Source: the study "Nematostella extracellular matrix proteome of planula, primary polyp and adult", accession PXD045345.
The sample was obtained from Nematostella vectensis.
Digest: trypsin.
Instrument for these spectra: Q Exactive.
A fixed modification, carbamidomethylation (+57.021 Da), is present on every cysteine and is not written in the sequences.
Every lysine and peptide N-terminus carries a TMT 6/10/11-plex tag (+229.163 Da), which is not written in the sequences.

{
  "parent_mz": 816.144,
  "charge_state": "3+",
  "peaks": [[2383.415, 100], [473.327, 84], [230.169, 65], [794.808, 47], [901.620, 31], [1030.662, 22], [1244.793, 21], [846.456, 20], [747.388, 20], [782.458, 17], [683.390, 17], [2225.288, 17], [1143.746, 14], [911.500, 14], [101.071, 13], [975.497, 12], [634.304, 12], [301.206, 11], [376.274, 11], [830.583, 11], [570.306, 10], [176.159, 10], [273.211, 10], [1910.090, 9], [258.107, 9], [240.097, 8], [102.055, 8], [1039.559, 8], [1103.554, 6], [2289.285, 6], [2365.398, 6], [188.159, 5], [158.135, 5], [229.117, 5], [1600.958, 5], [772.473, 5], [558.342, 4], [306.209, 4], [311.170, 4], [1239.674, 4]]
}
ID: AM(ox)GELVEQVTIEAKPK (prob. 99%)
Calculated mass: 2445.4121 Da
Cleavages seen: 13 of 15
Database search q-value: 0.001
Protein's organism: Nematostella vectensis
Precursor neutral mass: 2445.410 Da
Stretches of unproven order: M2-E4
Marked peaks:
376.274 y1
473.327 y2
830.583 y3
901.620 y4
1030.662 y5
1143.746 y6
1244.793 y7
1600.958 y10
301.206 b1
634.304 b4
747.388 b5
846.456 b6
975.497 b7
1103.554 b8
570.306 b4-64
683.390 b5-64
782.458 b6-64
911.500 b7-64
1039.559 b8-64
1239.674 b10-64
1910.090 b14-64
273.211 a1
794.808 parent-64(3+)
229.117 VE internal
240.097 EQ-18 internal
258.107 EQ internal
558.342 EAK internal
101.071 immonium Q
102.055 immonium E
230.169 cleaved tag